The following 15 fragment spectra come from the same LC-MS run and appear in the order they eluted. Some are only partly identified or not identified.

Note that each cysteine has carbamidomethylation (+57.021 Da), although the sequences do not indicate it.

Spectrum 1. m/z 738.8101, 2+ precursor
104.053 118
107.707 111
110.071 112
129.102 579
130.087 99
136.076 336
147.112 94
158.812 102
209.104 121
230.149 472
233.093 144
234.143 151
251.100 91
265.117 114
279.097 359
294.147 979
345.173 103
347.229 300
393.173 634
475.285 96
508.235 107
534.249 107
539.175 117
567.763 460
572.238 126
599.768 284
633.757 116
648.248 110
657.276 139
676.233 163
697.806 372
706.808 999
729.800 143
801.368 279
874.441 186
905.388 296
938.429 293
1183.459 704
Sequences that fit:
#1 YDMEHTKYDM[+15.9949]K (firm, 99%)
Interpreted peaks: y1+ at 147.112, y2+ at 294.147, y4+ at 572.238, y6+ at 801.368, y7+ at 938.429, y8++ at 534.249, y9++ at 599.768, y10++ at 657.276, b2+ at 279.097, b4+ at 539.175, b5+ at 676.233, b7+ at 905.388, b9+ at 1183.459, y1-H2O+ at 129.102, y1-NH3+ at 130.087, y2-CH4SO+ at 230.149, y3-CH4SO+ at 345.173, y4-CH4SO+ at 508.235, y7-CH4SO+ at 874.441, y9-CH4SO++ at 567.763, a2+ at 251.100, p-CH4SO++ at 706.808, p-H2O++ at 729.800, imm(M) at 104.053, imm(H) at 110.071, imm(Y) at 136.076

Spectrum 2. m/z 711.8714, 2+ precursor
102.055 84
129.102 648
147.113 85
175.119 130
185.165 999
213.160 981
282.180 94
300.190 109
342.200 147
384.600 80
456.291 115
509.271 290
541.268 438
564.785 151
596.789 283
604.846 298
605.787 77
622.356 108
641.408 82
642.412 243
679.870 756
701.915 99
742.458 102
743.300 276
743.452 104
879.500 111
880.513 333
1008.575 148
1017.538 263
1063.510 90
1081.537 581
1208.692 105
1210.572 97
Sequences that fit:
#1 LVEPLKSTCTM[+15.9949]K (good, 90%)
Interpreted peaks: y1+ at 147.113, y6+ at 743.300, y9+ at 1081.537, y9++ at 541.268, y10+ at 1210.572, y10++ at 605.787, b2+ at 213.160, b3+ at 342.200, y1-H2O+ at 129.102, y9-CH4SO+ at 1017.538, y9-H2O+ at 1063.510, y9-CH4SO++ at 509.271, y10-H2O++ at 596.789, a2+ at 185.165, p-CH4SO++ at 679.870, imm(E) at 102.055

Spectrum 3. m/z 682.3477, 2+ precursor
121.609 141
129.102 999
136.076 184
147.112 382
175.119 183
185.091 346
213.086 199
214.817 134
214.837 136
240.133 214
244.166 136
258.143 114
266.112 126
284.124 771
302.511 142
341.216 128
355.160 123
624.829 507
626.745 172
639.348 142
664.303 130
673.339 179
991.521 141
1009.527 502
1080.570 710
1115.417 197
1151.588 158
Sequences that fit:
#1 DPAAEQLNSYKK (firm, 99%)
Interpreted peaks: y1+ at 147.112, y5+ at 639.348, y8+ at 1009.527, y9+ at 1080.570, y10+ at 1151.588, y11++ at 624.829, b2+ at 213.086, b3+ at 284.124, b4+ at 355.160, y1-H2O+ at 129.102, y8-H2O+ at 991.521, b3-H2O+ at 266.112, a2+ at 185.091, p-H2O++ at 673.339, internal PAA at 240.133, imm(Y) at 136.076

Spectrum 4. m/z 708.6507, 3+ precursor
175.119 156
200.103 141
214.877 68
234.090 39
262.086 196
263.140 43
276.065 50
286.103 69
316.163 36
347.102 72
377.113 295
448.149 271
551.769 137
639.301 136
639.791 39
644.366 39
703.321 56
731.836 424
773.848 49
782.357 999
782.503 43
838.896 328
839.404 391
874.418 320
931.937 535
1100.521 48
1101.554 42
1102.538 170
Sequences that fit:
#1 TCDAITGQCSCRPGVTGQR (good, 90%)
Interpreted peaks: y1+ at 175.119, y11++ at 639.301, y12++ at 703.321, y13++ at 731.836, y14++ at 782.357, y15++ at 838.896, y16++ at 874.418, y17++ at 931.937, b2+ at 262.086, b3+ at 377.113, b4+ at 448.149, y10-NH3+ at 1100.521, y14-NH3++ at 773.848, a2+ at 234.090, internal CD at 276.065, internal CDA at 347.102, y15++ M+1 at 839.404

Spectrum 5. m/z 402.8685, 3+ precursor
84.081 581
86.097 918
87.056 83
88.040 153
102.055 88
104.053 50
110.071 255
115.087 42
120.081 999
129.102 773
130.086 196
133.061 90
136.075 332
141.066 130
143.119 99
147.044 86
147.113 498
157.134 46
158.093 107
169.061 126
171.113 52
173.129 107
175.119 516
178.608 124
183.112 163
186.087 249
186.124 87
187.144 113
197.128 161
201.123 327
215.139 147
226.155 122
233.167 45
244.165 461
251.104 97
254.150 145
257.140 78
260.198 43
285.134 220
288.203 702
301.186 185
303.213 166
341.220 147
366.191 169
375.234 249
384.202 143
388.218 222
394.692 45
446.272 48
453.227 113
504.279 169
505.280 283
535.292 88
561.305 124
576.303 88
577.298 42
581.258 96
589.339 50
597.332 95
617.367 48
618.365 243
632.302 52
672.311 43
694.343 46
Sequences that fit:
#1 HFVSSNFSGPK (firm, 99%)
Interpreted peaks: y1+ at 147.113, y2+ at 244.165, y3+ at 301.186, y4+ at 388.218, y5+ at 535.292, b2+ at 285.134, b3+ at 384.202, b6+ at 672.311, y1-H2O+ at 129.102, y1-NH3+ at 130.086, y2-H2O+ at 226.155, y6-NH3+ at 632.302, b3-H2O+ at 366.191, b4-H2O+ at 453.227, a2+ at 257.140, imm(K-NH3) at 84.081, imm(N) at 87.056, imm(H) at 110.071, imm(F) at 120.081

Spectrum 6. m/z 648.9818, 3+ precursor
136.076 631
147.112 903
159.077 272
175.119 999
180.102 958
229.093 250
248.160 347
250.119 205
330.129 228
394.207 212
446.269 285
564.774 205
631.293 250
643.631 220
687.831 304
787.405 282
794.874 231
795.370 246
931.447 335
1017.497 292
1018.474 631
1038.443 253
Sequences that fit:
#1 NNKDVDLEETHGTLMTK (good, 90%)
Interpreted peaks: y1+ at 147.112, y2+ at 248.160, y7+ at 787.405, y7++ at 394.207, y9+ at 1017.497, y12++ at 687.831, y14++ at 794.874, b2+ at 229.093, y10-H2O++ at 564.774, internal DVD at 330.129, y14++ M+1 at 795.370

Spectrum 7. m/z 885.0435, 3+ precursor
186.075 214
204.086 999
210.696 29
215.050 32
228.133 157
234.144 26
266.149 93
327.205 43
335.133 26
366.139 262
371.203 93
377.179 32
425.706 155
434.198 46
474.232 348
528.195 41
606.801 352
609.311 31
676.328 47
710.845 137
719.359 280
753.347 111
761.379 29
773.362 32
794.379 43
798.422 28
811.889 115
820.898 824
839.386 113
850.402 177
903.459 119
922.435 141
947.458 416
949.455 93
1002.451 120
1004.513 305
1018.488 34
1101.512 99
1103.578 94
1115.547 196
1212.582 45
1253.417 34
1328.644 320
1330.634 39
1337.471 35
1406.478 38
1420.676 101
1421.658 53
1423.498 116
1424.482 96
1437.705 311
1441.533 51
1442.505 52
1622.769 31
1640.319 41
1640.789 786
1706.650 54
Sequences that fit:
#1 YDDDDNSGHYATSPPAPPPSSYGSR (good, 90%)
Interpreted peaks: y7+ at 753.347, y7++ at 377.179, y8+ at 850.402, y8++ at 425.706, y9+ at 947.458, y9++ at 474.232, y10+ at 1018.488, y11+ at 1115.547, y12+ at 1212.582, y12++ at 606.801, b11+ at 1253.417, b13+ at 1441.533, b16+ at 1706.650, y19-H2O++ at 949.455, b12-NH3+ at 1337.471, b13-H2O+ at 1423.498, b13-NH3+ at 1424.482, internal PPA at 266.149

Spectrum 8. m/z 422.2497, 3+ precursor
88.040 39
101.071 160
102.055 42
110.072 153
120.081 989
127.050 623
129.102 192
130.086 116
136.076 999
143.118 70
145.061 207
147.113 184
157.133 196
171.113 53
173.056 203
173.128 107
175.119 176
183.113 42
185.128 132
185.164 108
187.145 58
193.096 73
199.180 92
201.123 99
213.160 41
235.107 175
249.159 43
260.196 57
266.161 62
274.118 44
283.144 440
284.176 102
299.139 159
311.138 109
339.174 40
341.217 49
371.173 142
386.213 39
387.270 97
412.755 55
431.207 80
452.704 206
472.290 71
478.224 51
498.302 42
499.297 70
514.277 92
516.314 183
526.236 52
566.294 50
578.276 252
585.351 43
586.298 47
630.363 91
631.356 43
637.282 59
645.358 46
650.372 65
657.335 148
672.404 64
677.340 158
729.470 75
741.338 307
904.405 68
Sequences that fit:
#1 TSLILSPHIQR (tentative, 60%)
Interpreted peaks: y1+ at 175.119, y5+ at 650.372, imm(Q) at 101.071, imm(H) at 110.072

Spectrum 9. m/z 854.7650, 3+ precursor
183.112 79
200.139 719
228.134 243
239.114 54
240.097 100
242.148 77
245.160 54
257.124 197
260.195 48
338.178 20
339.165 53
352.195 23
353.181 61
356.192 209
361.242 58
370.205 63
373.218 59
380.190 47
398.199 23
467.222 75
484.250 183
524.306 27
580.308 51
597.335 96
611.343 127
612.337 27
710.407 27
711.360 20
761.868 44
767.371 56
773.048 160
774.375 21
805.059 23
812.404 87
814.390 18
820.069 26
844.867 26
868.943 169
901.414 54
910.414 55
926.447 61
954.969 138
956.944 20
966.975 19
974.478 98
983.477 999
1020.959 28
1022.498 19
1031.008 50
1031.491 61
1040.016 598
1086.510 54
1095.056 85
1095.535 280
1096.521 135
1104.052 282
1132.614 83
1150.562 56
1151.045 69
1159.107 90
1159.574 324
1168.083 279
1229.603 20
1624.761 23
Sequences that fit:
#1 NIQQLGGDLTTSSDREHVSYTLK (firm, 99%)
Interpreted peaks: y2+ at 260.195, y3+ at 361.242, y4+ at 524.306, y5+ at 611.343, y6+ at 710.407, y9+ at 1132.614, y12++ at 711.360, y13++ at 761.868, y14++ at 812.404, y15++ at 868.943, y16++ at 926.447, y17++ at 954.969, y18++ at 983.477, y19++ at 1040.016, y20++ at 1104.052, y21++ at 1168.083, b2+ at 228.134, b3+ at 356.192, b4+ at 484.250, b5+ at 597.335, y10-H2O+ at 1229.603, y18-H2O++ at 974.478, y19-H2O++ at 1031.008, y19-NH3++ at 1031.491, y20-H2O++ at 1095.056, y20-NH3++ at 1095.535, y21-NH3++ at 1159.574, b3-H2O+ at 338.178, b3-NH3+ at 339.165, b4-NH3+ at 467.222, b5-NH3+ at 580.308, a2+ at 200.139, internal IQ at 242.148, internal QQ at 257.124, internal IQQ at 370.205

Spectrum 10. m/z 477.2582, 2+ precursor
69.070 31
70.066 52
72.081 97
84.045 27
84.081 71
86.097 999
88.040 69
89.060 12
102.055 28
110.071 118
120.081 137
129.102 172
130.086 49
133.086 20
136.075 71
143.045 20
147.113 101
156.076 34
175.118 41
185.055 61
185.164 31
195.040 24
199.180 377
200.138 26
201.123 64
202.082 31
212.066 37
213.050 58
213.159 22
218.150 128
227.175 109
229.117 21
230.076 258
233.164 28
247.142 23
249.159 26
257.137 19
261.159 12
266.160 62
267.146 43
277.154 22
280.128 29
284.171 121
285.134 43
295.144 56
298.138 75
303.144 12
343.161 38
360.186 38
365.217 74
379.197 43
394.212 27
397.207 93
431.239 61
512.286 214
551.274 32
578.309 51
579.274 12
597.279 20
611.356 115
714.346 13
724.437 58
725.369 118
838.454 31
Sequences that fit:
#1 DNLVFFAK (firm, 99%)
Interpreted peaks: y1+ at 147.113, y2+ at 218.150, y3+ at 365.217, y4+ at 512.286, y5+ at 611.356, y6+ at 724.437, b2+ at 230.076, b3+ at 343.161, y1-H2O+ at 129.102, y1-NH3+ at 130.086, y2-H2O+ at 200.138, y2-NH3+ at 201.123, b2-H2O+ at 212.066, b2-NH3+ at 213.050, a1+ at 88.040, a2+ at 202.082, internal LV-CO at 185.164, internal LV at 213.159, internal VF at 247.142, internal FF-CO at 267.146, internal FF at 295.144, internal VFF at 394.212, imm(V) at 72.081, imm(K-NH3) at 84.081, imm(L/I) at 86.097, imm(F) at 120.081

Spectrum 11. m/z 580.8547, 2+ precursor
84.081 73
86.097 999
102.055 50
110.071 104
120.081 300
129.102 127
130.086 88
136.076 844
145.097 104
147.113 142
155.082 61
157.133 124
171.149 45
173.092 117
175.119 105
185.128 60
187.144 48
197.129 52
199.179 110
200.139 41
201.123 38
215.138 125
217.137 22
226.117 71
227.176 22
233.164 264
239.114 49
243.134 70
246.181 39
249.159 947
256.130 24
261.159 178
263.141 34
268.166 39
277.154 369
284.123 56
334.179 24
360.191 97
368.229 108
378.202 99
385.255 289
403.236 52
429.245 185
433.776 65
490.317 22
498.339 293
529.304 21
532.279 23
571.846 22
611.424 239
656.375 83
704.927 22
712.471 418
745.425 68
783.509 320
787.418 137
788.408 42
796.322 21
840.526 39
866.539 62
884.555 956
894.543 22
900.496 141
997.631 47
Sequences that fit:
#1 YLTATLLPIR (firm, 99%)
Interpreted peaks: y1+ at 175.119, y3+ at 385.255, y4+ at 498.339, y5+ at 611.424, y6+ at 712.471, y7+ at 783.509, y8+ at 884.555, y9+ at 997.631, b2+ at 277.154, b3+ at 378.202, y3-NH3+ at 368.229, y8-H2O+ at 866.539, y8-H2O++ at 433.776, y9-H2O++ at 490.317, b3-H2O+ at 360.191, b5-H2O+ at 532.279, a2+ at 249.159, p-H2O++ at 571.846, internal TA-CO at 145.097, internal TA-H2O at 155.082, internal TA at 173.092, internal LT-CO at 187.144, internal LT-H2O at 197.129, internal LL-CO at 199.179, internal LT at 215.138, internal LL at 227.176, imm(L/I) at 86.097, imm(Y) at 136.076

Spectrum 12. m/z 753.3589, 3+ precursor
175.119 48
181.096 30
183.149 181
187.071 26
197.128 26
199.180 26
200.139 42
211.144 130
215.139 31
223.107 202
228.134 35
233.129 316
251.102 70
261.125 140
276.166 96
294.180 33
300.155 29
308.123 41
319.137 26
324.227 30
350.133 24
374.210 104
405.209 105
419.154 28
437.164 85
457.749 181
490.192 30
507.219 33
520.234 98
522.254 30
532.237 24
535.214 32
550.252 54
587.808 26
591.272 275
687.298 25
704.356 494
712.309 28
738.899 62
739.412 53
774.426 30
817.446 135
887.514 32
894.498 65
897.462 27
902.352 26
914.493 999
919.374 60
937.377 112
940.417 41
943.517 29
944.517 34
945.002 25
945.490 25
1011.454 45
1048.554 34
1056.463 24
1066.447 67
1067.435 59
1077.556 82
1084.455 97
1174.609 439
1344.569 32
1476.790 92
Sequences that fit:
#1 SYGEISENGFPYPIIADETR (firm, 99%)
Interpreted peaks: y1+ at 175.119, y2+ at 276.166, y3+ at 405.209, y4+ at 520.234, y5+ at 591.272, y6+ at 704.356, y7+ at 817.446, y8+ at 914.493, y8++ at 457.749, y9+ at 1077.556, y10+ at 1174.609, y10++ at 587.808, b2+ at 251.102, b3+ at 308.123, b4+ at 437.164, b5+ at 550.252, b10+ at 1084.455, b12+ at 1344.569, y8-NH3+ at 897.462, b4-H2O+ at 419.154, b5-H2O+ at 532.237, b9-H2O+ at 919.374, b10-H2O+ at 1066.447, b10-NH3+ at 1067.435, a2+ at 223.107, a5+ at 522.254, a10+ at 1056.463, internal PI-CO at 183.149, internal GE at 187.071, internal PI at 211.144, internal PY-CO at 233.129, internal PY at 261.125, internal GEI at 300.155, internal NGF at 319.137, internal PII at 324.227, internal YGE at 350.133, internal YPI at 374.210

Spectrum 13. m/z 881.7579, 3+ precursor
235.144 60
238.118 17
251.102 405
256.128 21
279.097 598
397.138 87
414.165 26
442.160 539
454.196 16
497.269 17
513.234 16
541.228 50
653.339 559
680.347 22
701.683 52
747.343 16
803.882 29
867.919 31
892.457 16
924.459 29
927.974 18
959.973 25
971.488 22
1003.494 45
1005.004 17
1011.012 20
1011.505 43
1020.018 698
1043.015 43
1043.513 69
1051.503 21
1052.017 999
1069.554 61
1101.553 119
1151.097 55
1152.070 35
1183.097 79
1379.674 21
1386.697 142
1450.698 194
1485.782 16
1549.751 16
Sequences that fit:
#1 DYYVPSALQLFSTSM[+15.9949]RDPAFYR (good, 90%)
Interpreted peaks: y5+ at 653.339, y7+ at 924.459, y12++ at 747.343, y13++ at 803.882, y14++ at 867.919, y16++ at 959.973, y17++ at 1003.494, y18++ at 1052.017, y19++ at 1101.553, b2+ at 279.097, b3+ at 442.160, b4+ at 541.228, y16-CH4SO++ at 927.974, y17-CH4SO++ at 971.488, y18-CH4SO++ at 1020.018, y18-H2O++ at 1043.015, y18-NH3++ at 1043.513, y19-CH4SO++ at 1069.554, a2+ at 251.102, a3+ at 414.165, a4+ at 513.234, internal PSA-H2O at 238.118, internal PSA at 256.128, internal PSALQ at 497.269

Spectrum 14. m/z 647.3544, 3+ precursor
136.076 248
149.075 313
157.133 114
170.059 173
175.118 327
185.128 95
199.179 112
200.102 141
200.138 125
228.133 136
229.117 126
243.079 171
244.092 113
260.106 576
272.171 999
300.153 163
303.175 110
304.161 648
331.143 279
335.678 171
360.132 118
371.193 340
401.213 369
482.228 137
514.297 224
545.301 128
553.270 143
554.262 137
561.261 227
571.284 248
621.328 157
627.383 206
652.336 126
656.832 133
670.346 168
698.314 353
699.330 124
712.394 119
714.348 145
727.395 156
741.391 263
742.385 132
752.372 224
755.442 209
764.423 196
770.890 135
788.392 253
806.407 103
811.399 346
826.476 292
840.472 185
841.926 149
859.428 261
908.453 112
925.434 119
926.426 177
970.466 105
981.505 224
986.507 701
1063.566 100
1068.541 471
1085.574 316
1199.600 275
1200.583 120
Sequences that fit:
#1 DKEVLAALIQAGADLEQR (good, 90%)
Interpreted peaks: y1+ at 175.118, y2+ at 303.175, y4+ at 545.301, y7+ at 788.392, y8+ at 859.428, b7+ at 727.395, b8+ at 840.472, y6-NH3+ at 714.348, y9-NH3+ at 970.466
Another precursor seems to contribute: MQAALDLMSGILHAADER, 3+, precursor 647.99. Ions: b2+ at 260.106, y2+ at 304.161, b3+ at 331.143, y5+ at 561.261, y6+ at 698.314, y7+ at 811.399, y9+ at 981.505, y10+ at 1068.541

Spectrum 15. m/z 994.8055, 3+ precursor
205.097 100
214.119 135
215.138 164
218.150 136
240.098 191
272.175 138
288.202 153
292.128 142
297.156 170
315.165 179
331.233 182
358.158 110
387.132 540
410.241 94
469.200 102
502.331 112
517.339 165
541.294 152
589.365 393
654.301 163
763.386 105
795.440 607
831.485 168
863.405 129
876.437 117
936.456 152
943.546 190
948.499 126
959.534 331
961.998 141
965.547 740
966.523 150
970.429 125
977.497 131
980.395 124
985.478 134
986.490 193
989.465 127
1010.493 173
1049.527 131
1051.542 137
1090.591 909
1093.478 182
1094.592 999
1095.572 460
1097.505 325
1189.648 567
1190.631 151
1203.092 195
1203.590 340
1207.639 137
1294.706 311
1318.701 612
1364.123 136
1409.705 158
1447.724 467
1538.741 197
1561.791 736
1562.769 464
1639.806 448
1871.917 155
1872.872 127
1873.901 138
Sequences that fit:
#1 QQM[+15.9949]SSCFLLTMTEDSIEGIYDTLKR (good, 90%)
Interpreted peaks: y4+ at 517.339, y6+ at 795.440, y8+ at 965.547, y9+ at 1094.592, y11+ at 1294.706, y12+ at 1409.705, y13+ at 1538.741, y14+ at 1639.806, y16+ at 1871.917, y16++ at 936.456, y18++ at 1049.527, y20++ at 1203.092, y8-NH3+ at 948.499, y10-H2O+ at 1189.648, y10-NH3+ at 1190.631, b2-NH3+ at 240.098, b3-NH3+ at 387.132, b8-H2O+ at 980.395, b9-H2O+ at 1093.478, y20++ M+1 at 1203.590
Another precursor seems to contribute: VNTLNEEVMQEISTILR, 2+, precursor 995.03. Ions: b2+ at 214.119, y2+ at 288.202, b3+ at 315.165, y4+ at 502.331, y5+ at 589.365, y9+ at 1090.591, y11+ at 1318.701, y13+ at 1561.791

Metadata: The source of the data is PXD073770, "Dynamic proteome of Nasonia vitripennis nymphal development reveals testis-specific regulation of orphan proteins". Species of origin: Nasonia vitripennis. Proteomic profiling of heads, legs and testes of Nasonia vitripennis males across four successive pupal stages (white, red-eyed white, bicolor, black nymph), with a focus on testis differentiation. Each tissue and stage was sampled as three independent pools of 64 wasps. Peptides were generated by digestion with trypsin. The instrument used was Q Exactive HF.